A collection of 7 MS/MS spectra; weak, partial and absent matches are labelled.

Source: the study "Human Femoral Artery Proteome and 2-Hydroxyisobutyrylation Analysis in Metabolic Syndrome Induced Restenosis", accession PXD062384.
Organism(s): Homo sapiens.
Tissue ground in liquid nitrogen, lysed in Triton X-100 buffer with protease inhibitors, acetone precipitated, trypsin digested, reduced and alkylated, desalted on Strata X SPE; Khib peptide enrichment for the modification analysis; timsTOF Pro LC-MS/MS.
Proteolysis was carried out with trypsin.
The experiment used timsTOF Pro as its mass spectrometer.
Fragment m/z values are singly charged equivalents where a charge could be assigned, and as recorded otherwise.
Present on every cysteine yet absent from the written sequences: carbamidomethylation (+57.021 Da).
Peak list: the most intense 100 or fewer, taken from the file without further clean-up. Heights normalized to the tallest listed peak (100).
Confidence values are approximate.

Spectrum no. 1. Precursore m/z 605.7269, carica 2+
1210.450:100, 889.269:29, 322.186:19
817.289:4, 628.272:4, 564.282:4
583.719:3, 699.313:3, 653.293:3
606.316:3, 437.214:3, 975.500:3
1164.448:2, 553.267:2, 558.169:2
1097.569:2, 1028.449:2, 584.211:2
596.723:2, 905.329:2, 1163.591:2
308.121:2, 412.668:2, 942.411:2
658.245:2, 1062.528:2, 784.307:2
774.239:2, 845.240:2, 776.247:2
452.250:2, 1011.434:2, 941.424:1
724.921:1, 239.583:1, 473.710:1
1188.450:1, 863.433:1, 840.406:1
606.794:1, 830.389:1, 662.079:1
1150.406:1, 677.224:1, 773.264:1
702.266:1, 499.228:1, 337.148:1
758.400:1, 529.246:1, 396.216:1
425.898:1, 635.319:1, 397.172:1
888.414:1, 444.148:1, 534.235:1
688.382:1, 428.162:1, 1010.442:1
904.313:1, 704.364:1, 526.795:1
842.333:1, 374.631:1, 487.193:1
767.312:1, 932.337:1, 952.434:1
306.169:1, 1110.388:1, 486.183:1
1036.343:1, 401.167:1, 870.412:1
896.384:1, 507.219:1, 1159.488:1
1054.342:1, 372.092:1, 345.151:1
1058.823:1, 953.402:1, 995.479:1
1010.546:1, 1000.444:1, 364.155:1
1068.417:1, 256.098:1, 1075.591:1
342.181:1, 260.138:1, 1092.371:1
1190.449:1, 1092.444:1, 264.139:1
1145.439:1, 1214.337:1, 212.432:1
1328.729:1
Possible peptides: unidentified
Neutral mass: 1209.439 Da

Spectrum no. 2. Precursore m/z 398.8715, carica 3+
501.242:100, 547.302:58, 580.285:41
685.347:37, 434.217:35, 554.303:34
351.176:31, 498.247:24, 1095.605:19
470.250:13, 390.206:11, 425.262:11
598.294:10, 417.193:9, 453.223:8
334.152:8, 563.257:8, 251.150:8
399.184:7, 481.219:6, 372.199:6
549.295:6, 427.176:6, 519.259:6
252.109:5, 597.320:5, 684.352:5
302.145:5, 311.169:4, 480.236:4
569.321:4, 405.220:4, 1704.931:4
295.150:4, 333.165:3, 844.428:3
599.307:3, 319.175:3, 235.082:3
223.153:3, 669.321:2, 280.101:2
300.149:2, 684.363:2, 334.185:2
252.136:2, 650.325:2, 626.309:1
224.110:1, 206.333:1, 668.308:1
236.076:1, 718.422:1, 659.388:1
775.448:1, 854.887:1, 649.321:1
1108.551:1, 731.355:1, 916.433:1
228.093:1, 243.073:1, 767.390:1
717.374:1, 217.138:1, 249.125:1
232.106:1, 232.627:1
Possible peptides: {"VNHFVPE(-h2o)AGSR": "85%"}
Elemental formula: C53H79N17O15
Calculated mass: 1193.5942 Da
Bond coverage: 6 of 10
Species: Homo sapiens
Neutral mass: 1193.593 Da
Stretches of unproven order: V1-H3, G9-R11
Assigned peaks:
y3+	319.175
y4+	390.206
y5+	501.242
y6+	598.294
y8+	844.428
b3+	351.176
b4+	498.247
b5+	597.320
y3-NH3+	302.145
y4-H2O+	372.199
b3-H2O+	333.165
b3-NH3+	334.152
b4-H2O+	480.236
b4-NH3+	481.219
b5-NH3+	580.285
b9-NH3+	916.433
a4+	470.250
a5+	569.321
internal NH	252.109

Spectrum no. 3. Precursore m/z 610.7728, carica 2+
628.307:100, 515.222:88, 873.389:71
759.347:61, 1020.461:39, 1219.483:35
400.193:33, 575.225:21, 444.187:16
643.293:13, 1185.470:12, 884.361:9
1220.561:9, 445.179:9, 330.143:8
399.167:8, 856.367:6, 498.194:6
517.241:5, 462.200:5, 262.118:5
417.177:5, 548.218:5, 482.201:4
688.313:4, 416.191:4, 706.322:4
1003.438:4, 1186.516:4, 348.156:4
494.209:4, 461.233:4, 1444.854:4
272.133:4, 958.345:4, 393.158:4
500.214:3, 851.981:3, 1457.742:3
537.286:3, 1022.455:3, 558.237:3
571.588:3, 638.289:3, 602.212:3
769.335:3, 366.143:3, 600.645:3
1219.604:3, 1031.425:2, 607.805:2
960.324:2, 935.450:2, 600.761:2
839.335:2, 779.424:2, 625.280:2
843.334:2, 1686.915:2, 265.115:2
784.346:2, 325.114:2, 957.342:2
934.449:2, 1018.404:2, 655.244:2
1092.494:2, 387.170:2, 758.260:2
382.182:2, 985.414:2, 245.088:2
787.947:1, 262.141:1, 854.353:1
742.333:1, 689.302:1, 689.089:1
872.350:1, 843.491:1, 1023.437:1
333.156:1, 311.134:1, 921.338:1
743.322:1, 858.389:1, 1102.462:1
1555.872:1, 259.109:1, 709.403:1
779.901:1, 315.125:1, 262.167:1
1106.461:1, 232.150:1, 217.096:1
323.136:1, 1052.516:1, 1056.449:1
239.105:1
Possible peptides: {"EAFNMIDQN(-nh3)R": "50%", "EAFNMIDQ(-nh3)NR": "25%"}
Neutral mass: 1219.531 Da
Assigned peaks (best match):
y2+	272.133
y3+	400.193
y4+	515.222
y5+	628.307
y6+	759.347
y7+	873.389
y8+	1020.461
b3+	348.156
b4+	462.200
b6+	706.322
y3-H2O+	382.182
y4-NH3+	498.194
y7-NH3+	856.367
y8-NH3+	1003.438
b3-H2O+	330.143
b4-H2O+	444.187
b5-H2O+	575.225
b6-H2O+	688.313
b6-NH3+	689.302
internal FN	262.118
internal AFN	333.156
internal FNM	393.158

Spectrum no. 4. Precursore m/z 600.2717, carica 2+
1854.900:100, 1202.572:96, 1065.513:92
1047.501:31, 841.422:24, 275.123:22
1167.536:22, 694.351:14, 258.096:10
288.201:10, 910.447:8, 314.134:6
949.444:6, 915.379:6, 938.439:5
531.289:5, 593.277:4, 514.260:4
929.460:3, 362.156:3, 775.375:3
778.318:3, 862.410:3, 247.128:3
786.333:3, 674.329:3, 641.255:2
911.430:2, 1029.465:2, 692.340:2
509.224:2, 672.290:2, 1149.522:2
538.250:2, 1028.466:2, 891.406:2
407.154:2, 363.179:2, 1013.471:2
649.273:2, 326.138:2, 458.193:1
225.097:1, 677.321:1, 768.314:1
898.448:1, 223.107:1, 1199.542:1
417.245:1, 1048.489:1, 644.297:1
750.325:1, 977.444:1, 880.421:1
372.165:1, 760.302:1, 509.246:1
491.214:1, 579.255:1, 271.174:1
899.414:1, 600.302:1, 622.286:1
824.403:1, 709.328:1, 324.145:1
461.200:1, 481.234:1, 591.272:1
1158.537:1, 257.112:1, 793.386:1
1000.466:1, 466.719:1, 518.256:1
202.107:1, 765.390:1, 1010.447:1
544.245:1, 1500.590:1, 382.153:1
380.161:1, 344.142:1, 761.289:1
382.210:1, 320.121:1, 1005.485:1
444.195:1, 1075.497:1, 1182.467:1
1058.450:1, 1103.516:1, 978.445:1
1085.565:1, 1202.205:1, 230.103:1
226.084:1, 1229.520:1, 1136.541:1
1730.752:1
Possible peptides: {"SYS(-h2o)STLTDMGR": "20%", "SYSST(-h2o)LTDMGR": "10%", "S(-h2o)YSSTLTDMGR": "5%"}
Neutral mass: 1198.529 Da
Assigned peaks (best match):
y3+	363.179
y5+	579.255
y6+	692.340
y7+	793.386
y8+	880.421
y9+	949.444
b3+	320.121
b4+	407.154
y6-H2O+	674.329
y7-H2O+	775.375
y8-H2O+	862.410
a2+	223.107
precursor-H2O++	591.272
precursor+	1199.542

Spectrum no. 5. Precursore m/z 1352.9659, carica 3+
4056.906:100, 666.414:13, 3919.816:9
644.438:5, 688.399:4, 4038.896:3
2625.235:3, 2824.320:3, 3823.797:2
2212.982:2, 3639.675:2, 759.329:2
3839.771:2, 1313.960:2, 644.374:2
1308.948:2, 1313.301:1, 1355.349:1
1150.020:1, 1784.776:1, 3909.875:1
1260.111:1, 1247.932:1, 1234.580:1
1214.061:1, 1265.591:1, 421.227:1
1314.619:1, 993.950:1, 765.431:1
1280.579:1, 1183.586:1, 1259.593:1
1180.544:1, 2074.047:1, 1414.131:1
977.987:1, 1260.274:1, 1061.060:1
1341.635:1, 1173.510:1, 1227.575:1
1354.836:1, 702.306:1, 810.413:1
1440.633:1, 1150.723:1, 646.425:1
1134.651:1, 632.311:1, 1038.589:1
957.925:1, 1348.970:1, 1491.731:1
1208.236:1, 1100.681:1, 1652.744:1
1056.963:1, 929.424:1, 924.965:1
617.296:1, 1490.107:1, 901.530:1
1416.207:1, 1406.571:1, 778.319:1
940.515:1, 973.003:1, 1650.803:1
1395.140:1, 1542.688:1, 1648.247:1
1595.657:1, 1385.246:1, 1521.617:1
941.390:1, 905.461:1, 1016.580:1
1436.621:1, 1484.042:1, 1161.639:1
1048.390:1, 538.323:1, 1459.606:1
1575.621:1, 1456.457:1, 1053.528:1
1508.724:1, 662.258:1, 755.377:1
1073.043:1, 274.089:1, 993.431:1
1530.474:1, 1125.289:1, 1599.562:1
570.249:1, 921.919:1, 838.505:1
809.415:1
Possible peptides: {"LEQCEVPEREEQEQQAEVSKPTPTPEGTSQDVTTVT": "60%"}
Neutral mass: 4055.876 Da
Assigned peaks:
y4+	421.227
y12+	1234.580
y19++	973.003
y20+	2074.047
y21++	1073.043
y24++	1265.591
b6+	759.329
b14+	1784.776
b17++	1056.963
b19++	1150.020
b20++	1214.061
b22+	2625.235
b35-H2O+	3919.816
precursor+	4056.906

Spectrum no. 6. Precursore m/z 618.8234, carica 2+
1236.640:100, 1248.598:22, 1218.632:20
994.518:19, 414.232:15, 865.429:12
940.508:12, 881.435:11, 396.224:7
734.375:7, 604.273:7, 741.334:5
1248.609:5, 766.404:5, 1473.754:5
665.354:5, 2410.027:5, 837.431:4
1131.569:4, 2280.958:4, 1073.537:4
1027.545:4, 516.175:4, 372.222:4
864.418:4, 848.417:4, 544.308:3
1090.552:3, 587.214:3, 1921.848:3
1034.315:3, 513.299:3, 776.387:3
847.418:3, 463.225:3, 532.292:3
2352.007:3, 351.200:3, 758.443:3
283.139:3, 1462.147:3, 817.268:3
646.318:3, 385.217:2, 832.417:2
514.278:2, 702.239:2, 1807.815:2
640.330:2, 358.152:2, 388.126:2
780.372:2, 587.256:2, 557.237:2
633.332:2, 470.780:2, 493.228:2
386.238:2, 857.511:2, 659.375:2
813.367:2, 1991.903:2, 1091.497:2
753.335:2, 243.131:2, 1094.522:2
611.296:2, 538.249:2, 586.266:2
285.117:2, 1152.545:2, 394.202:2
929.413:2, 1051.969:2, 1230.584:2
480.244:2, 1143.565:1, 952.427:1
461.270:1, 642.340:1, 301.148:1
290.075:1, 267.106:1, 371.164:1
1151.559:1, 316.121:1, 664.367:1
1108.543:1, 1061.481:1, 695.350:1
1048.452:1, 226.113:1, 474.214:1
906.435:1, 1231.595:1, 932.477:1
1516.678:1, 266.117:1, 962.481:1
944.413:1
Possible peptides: {"ELLDTVTAPQK, carrying a sodium ion in place of a proton (+21.982 Da) at an undetermined site": "90%"}
Species: Homo sapiens
Neutral mass: 1235.632 Da
Assigned peaks:
y3+	372.222
y5+	544.308
y8+	881.435
y9+	994.518
b2+	243.131
b4+	493.228
b8+	865.429
b9+	962.481
b7-H2O+	776.387
b8-H2O+	847.418
a8+	837.431
precursor+	1236.640

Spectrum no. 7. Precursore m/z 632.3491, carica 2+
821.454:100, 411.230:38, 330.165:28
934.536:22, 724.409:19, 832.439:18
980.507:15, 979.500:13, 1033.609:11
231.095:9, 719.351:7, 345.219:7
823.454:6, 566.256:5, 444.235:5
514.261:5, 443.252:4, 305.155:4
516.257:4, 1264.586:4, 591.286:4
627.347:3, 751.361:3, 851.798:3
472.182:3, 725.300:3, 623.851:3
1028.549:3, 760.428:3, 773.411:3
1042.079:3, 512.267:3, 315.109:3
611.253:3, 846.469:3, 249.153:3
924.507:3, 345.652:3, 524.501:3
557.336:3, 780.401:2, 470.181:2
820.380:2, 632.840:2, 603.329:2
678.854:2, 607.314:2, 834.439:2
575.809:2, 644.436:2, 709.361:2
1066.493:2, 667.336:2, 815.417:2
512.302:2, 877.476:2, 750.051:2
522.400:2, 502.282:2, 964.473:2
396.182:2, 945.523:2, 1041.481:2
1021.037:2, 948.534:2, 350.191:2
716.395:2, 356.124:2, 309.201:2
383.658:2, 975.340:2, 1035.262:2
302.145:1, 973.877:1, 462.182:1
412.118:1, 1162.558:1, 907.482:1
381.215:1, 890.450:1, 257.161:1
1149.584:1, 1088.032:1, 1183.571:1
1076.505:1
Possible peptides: {"TEVIPPLIEN(-nh3)R": "70%"}
Neutral mass: 1262.684 Da
Assigned peaks:
y4+	514.261
y5+	627.347
y6+	724.409
y7+	821.454
y7++	411.230
y8+	934.536
y9+	1033.609
b2+	231.095
b3+	330.165
b4+	443.252